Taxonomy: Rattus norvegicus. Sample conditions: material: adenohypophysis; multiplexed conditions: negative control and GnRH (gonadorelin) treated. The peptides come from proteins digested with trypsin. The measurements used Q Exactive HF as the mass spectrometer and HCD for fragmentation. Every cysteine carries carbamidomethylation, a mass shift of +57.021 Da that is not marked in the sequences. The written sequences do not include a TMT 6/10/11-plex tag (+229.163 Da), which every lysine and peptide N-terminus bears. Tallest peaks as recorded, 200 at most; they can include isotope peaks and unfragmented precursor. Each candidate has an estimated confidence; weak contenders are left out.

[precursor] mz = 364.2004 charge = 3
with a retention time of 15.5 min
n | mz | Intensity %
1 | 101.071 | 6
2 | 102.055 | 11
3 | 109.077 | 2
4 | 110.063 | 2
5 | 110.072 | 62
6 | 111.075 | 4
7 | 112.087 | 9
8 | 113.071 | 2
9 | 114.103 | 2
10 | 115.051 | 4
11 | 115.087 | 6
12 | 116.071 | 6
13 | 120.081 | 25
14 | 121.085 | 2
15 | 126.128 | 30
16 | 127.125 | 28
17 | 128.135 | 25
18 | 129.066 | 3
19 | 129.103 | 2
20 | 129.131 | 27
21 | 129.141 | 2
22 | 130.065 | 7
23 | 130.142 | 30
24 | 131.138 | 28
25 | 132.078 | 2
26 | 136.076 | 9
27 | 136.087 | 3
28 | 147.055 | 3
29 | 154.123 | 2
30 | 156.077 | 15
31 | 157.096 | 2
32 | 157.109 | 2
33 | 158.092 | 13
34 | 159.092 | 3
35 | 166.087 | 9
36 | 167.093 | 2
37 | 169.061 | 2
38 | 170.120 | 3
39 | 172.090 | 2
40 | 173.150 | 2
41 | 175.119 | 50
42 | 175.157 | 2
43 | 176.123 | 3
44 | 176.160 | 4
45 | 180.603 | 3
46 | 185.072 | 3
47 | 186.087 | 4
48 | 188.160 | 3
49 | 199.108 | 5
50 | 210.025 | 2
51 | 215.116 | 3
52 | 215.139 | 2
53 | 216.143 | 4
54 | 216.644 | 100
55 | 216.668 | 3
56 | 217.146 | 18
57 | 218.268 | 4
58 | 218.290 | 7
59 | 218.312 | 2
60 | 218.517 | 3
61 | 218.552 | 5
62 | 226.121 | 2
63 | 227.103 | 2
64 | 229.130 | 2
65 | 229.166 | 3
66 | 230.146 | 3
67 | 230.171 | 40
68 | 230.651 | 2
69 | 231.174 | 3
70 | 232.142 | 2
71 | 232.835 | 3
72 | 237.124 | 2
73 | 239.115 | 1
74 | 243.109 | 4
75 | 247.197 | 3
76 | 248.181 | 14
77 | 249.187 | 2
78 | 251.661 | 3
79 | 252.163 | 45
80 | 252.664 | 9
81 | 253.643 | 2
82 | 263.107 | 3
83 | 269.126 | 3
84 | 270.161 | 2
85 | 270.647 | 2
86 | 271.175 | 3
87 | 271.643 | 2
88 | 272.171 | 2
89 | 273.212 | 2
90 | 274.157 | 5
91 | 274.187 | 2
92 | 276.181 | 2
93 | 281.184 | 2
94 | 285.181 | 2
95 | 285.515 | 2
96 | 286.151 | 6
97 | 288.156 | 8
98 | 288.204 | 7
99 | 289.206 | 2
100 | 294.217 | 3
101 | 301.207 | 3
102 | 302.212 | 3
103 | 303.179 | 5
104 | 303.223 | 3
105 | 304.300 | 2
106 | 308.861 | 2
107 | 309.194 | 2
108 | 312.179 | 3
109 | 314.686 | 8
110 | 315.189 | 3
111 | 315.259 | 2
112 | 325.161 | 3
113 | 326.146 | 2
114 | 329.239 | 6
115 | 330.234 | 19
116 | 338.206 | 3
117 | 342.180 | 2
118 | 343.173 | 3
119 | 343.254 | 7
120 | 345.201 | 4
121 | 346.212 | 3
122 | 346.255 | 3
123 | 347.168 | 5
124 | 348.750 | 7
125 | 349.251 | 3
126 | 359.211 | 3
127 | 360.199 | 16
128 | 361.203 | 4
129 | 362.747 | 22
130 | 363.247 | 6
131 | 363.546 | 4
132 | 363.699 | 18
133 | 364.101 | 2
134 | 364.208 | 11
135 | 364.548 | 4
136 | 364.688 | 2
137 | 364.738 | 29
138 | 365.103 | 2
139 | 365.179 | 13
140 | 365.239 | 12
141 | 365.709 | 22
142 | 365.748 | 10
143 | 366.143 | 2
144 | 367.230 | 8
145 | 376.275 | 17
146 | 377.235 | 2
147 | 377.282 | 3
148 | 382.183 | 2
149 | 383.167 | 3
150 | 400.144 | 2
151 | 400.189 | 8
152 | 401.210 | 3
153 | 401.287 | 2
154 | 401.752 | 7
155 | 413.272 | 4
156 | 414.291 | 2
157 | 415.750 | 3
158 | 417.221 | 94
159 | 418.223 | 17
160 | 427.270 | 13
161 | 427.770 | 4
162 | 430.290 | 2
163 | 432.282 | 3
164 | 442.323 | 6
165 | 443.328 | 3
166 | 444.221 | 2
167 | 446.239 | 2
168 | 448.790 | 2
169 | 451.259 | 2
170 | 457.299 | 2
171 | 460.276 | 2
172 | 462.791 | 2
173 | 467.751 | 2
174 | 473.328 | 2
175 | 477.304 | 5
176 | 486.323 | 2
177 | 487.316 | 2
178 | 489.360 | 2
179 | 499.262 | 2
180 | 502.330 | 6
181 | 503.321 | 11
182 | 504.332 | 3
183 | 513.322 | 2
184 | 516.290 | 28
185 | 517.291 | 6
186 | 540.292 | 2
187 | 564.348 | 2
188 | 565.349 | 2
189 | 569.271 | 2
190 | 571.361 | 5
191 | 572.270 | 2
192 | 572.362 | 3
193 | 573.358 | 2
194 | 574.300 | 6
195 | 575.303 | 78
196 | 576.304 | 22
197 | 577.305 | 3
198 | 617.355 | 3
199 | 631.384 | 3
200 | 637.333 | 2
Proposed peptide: MVDVGGQR [90%]
Chemical formula: C42[13C]4H80N13[15N]O14S
Monoisotopic mass: 1089.5804 Da
Precursor mass error: -0.9 ppm
Explained intensity: 38%
Bonds covered: 6 of 7
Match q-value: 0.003
Observed mass: 1089.579 Da
Matched peaks:
m/z 101.071: immonium Q
m/z 112.087: immonium R-NH3
m/z 126.128: tag reporter
m/z 127.125: tag reporter
m/z 128.135: tag reporter
m/z 129.131: tag reporter
m/z 129.141: tag reporter
m/z 130.142: tag reporter
m/z 131.138: tag reporter
m/z 157.109: y1-H2O
m/z 158.092: y1-NH3
m/z 172.090: y3-NH3 2+
m/z 175.119: y1
m/z 176.123: y1 isotope
m/z 180.603: y3 2+
m/z 230.171: whole tag
m/z 231.174: whole tag isotope
m/z 243.109: internal GGQ
m/z 286.151: y2-NH3
m/z 303.179: y2
m/z 342.180: internal VGGQ
m/z 343.173: y3-NH3
m/z 360.199: y3
m/z 361.203: y3 isotope
m/z 417.221: y4
m/z 418.223: y4 isotope
m/z 432.282: a2
m/z 460.276: b2
m/z 499.262: y5-NH3
m/z 516.290: y5
m/z 517.291: y5 isotope
m/z 575.303: b3
m/z 576.304: b3 isotope
m/z 577.305: b3 2nd isotope